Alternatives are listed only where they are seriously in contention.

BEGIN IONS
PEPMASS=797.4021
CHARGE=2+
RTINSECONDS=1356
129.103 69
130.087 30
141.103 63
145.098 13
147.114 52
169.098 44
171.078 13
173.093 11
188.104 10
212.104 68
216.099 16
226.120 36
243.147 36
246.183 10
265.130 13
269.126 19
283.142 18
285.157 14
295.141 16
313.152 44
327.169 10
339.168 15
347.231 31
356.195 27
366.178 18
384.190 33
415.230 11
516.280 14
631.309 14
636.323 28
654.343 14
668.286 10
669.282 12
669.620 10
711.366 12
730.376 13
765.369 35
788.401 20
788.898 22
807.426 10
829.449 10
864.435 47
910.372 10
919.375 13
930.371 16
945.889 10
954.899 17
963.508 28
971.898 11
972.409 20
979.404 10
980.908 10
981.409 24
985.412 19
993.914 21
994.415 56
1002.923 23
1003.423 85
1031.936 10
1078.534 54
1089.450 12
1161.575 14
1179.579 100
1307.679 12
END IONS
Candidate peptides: {"ATNKTDVVESSDSIK": 0.99}
Mods: none; Error: +0.2 ppm; Intensity explained: 43%; Bonds covered: 10 of 14; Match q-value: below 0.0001; Protein match: Venom dipeptidyl peptidase 4 (LOC113501552, A0A7E5WD01); Residues: 375-389; Organism: Trichoplusia ni; Measured neutral mass: 1592.790 Da; Residues whose order the peaks leave open: A1-T2, S10-D12, S13-I14
Peak assignments: 129.103 [y1-H2O]; 130.087 [y1-NH3]; 145.098 [a2]; 147.114 [y1]; 173.093 [b2]; 269.126 [b3-H2O]; 347.231 [y3]; 415.230 [b4]; 516.280 [b5]; 631.309 [b6]; 636.323 [y6]; 654.343 [y12++]; 711.366 [y13++]; 730.376 [b7]; 765.369 [y7]; 788.401 [prec-H2O++]; 788.898 [prec-NH3++]; 829.449 [b8]; 864.435 [y8]; 963.508 [y9]; 1078.534 [y10]; 1161.575 [y11-H2O]; 1179.579 [y11]; 1307.679 [y12]

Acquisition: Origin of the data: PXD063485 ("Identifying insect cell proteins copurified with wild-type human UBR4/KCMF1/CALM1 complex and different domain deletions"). Material from Trichoplusia ni was analysed. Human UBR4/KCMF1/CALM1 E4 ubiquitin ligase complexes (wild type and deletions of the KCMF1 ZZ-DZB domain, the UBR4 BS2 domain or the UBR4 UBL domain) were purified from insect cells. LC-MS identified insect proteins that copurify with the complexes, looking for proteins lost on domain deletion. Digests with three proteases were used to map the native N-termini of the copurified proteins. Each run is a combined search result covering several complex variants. The digestion used trypsin. The fragmentation method was HCD, and the measurements were made on Orbitrap Exploris 480.